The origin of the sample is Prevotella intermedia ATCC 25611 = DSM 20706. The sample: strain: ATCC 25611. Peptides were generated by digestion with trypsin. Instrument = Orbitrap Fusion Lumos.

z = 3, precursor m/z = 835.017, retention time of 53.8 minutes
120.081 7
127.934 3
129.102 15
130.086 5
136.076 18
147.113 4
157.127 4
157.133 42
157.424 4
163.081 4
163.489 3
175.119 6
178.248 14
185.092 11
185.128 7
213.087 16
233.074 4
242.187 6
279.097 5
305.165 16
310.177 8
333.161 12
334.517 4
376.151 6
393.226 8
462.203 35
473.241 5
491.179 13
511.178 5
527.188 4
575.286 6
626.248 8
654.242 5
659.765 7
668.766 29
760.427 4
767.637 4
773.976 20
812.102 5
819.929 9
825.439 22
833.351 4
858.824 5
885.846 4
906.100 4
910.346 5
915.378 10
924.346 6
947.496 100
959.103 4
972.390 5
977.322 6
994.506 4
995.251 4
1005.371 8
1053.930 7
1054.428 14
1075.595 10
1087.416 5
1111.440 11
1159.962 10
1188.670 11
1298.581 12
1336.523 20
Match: AIPDYDYITDPAAYYEMYYK + a calcium ion in place of two protons (+37.947 Da) (site open)
Conf.: 0.40
Next best: n/a
Observed mass: 2502.029 Da
Peak labels: {"y1": 147.113, "y2": 310.177, "y3": 473.241, "y10": 1336.523, "y10^2+": 668.766, "y13^2+": 833.351, "y15^2+": 972.390, "y16^2+": 1053.930, "y17^2+": 1111.440, "y18^2+": 1159.962, "b2": 185.128, "y1-H2O": 129.102, "y1-NH3": 130.086, "y10-H2O^2+": 659.765, "a2": 157.133, "internal PDY": 376.151, "internal PDYD": 491.179, "internal PDYDY": 654.242, "imm(Y)": 136.076, "y16^2+ isotope": 1054.428}